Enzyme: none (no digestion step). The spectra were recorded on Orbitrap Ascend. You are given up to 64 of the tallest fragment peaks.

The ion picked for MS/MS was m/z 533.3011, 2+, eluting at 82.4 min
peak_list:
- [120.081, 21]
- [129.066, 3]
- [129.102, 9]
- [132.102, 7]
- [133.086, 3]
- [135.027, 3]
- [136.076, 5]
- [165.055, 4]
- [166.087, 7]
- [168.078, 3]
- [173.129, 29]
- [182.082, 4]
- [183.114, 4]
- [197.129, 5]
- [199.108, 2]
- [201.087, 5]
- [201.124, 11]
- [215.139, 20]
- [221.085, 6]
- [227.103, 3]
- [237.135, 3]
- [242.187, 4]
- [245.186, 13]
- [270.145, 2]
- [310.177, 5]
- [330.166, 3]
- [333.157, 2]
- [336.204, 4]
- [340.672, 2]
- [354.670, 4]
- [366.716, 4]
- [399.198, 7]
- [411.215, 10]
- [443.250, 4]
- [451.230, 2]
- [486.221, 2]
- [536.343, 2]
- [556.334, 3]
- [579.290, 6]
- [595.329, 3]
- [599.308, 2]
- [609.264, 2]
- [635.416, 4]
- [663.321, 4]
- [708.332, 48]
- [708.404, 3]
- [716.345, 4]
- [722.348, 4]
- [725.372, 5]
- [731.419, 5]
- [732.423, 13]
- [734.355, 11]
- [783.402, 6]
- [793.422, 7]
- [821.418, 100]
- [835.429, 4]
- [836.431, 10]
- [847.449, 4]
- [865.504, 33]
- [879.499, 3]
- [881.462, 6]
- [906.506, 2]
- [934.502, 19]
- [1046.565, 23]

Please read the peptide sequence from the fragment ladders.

Taking the precursor at m/z 533.3011 with its charge of 2+, we get a neutral mass of 1064.588 Da.

b ladder as read from the N-terminus, with a proton (1.007) as the base:
b2 237.135: +236.128 = a mass that would fit H + V
b3 336.204: +99.069 = V
b4 451.230: +115.026 = D
b5 579.290: +128.060 = Q
b6 708.332: +129.042 = E
b7 821.418: +113.086 = L/I
b8 934.502: +113.084 = L/I
Step from the last b ion to MH+ less water: 113.08 = L/I

Reading, N- to C-terminus: <gap 236.128>VDQELLL (unresolved stretches are given as masses). Read L as L or I.

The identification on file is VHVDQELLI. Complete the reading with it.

236.128 Da is VH, whose residues add up to 236.127.
The whole peptide comes to 1064.587 Da, against 1064.588 measured.

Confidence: 99%
Peaks accounted for: y1 = 132.102, b2 = 237.135, y2 = 245.186, b3 = 336.204, b6^2+ = 354.670, b7^2+ = 411.215, b4 = 451.230, internal-DQEL = 486.221, b5 = 579.290, b6 = 708.332, a7 = 793.422, b7 = 821.418, a8 = 906.506, b8 = 934.502